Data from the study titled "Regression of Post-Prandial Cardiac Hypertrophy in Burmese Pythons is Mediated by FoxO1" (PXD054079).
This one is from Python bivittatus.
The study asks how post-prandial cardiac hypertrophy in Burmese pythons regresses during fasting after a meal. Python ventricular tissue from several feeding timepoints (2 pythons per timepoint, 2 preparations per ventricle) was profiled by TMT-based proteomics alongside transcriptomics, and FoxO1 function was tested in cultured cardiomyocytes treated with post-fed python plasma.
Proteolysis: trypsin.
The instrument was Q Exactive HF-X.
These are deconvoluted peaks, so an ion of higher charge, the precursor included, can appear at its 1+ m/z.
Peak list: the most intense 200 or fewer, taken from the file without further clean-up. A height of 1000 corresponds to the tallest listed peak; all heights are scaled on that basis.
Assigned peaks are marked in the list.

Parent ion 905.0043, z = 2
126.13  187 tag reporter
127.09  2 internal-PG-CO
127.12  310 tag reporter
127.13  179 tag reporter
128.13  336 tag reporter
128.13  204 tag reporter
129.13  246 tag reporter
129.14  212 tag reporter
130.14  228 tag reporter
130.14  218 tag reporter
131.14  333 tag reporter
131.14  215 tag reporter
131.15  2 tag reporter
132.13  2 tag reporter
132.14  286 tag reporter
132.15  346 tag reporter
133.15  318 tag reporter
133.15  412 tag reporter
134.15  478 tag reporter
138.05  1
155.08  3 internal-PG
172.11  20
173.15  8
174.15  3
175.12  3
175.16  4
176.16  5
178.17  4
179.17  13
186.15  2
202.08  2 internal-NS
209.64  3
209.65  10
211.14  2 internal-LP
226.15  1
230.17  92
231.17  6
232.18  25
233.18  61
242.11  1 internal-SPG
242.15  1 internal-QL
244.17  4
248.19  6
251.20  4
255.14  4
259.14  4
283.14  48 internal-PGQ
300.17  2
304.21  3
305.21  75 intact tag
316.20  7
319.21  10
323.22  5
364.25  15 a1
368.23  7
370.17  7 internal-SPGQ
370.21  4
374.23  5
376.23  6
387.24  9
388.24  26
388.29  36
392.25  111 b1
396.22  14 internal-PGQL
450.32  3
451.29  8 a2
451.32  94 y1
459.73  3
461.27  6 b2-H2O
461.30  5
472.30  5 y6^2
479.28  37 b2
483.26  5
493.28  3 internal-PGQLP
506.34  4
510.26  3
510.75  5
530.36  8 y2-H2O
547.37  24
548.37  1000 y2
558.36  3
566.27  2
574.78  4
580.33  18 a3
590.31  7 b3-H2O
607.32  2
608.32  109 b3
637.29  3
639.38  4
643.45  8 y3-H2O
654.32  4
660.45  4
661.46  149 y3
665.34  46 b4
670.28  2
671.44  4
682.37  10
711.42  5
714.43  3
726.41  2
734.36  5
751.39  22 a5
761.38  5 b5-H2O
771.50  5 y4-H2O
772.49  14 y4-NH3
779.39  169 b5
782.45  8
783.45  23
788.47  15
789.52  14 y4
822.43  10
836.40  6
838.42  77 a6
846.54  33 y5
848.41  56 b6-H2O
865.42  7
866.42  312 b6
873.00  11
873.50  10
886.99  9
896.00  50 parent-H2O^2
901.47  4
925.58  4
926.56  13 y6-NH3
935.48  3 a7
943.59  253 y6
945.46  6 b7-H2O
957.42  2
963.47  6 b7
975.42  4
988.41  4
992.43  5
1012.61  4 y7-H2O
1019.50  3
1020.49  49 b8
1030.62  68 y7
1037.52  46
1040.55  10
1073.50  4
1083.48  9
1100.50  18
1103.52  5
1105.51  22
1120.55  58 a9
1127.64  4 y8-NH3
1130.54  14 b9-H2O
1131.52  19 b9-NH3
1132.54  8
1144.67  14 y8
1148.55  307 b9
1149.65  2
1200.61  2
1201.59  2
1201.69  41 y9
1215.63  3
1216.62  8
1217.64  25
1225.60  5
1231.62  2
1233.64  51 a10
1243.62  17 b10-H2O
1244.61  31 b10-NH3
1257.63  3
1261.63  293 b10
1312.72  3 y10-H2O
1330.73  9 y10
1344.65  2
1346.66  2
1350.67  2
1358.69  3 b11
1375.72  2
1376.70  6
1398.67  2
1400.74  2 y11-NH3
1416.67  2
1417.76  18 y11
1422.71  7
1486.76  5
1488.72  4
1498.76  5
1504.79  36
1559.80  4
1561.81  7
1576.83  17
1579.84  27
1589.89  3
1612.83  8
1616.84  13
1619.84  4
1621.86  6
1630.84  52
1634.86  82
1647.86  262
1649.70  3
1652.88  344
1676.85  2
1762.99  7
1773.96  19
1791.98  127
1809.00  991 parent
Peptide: (tmtpro)-SSEGNSPGQLPK(tmtpro)
Match confidence: high
Modifications: a TMTpro tag on the N-terminus and a TMTpro tag on K12 | Error: +0.8 ppm | Bonds covered: 11 of 11 | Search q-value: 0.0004 | Protein: Zinc finger C2HC domain-containing protein 1A (ZC2HC1A, A0A9F2R6A5) | Precursor neutral mass: 1807.994 Da | Residues the ladder does not order: none